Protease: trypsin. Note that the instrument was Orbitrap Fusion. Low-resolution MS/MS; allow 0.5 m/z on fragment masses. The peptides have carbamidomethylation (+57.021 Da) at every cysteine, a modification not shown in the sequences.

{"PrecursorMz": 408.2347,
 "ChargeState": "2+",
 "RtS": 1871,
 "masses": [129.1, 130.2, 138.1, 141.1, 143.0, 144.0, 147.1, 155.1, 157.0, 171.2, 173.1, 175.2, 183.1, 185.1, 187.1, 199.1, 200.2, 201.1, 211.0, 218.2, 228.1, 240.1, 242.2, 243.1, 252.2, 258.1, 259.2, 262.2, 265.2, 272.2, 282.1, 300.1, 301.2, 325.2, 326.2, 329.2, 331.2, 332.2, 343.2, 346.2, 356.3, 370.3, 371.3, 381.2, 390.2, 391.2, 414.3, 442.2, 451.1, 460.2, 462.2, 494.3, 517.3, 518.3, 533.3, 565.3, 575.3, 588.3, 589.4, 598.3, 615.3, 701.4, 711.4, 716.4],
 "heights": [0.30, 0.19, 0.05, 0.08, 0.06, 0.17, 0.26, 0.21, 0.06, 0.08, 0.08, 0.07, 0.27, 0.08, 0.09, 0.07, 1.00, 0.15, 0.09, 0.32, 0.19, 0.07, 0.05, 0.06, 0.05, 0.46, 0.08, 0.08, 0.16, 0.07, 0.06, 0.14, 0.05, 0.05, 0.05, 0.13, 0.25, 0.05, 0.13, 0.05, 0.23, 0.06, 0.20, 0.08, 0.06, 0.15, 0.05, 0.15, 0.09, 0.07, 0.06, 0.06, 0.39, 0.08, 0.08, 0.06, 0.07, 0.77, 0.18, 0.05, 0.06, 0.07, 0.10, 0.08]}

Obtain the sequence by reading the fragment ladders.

The precursor has m/z 408.2347 and charge 2+, which gives a neutral mass of 814.455 Da.

Start at 19.018 (water plus a proton) and follow the y series from the C-terminus:
y1 147.1: +128.1 = K/Q
y2 218.2: +71.1 = A
y3 331.2: +113.0 = L/I
y4 460.2: +129.0 = E
y5 517.3: +57.1 = G
y6 588.3: +71.0 = A
y7 701.4: +113.1 = L/I
What is left from the last y ion to MH+: 114.1 = N

Stepping through the b ions from the N-terminus, beginning from a proton (1.007):
b2 228.1: +227.1 = a gap that may be A + R, or K/Q + V, or L/I + N (this step gives no order)
b ion 356.3: +128.2 = a gap that may be K/Q, or A + G (this step gives no order)
b ion 598.3: +242.0 = a gap that may be E + L/I, or K/Q + N (this step gives no order)
Going from the last b ion to the whole peptide (MH+ minus water): 199.2 = a gap that may be A + K/Q (this step gives no order)

Assigned peptide NLAGEIAK, theoretical mass 814.455 Da. The mass differences alone cannot distinguish L from I or K from Q.

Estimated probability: 99%
Fragment annotation:
* 129.1 = y1-H2O
* 147.1 = y1
* 200.2 = a2
* 218.2 = y2
* 228.1 = b2
* 282.1 = b3-NH3
* 331.2 = y3
* 356.3 = b4
* 460.2 = y4
* 517.3 = y5
* 518.3 = y5 M+1
* 588.3 = y6
* 589.4 = y6 M+1
* 598.3 = b6
* 701.4 = y7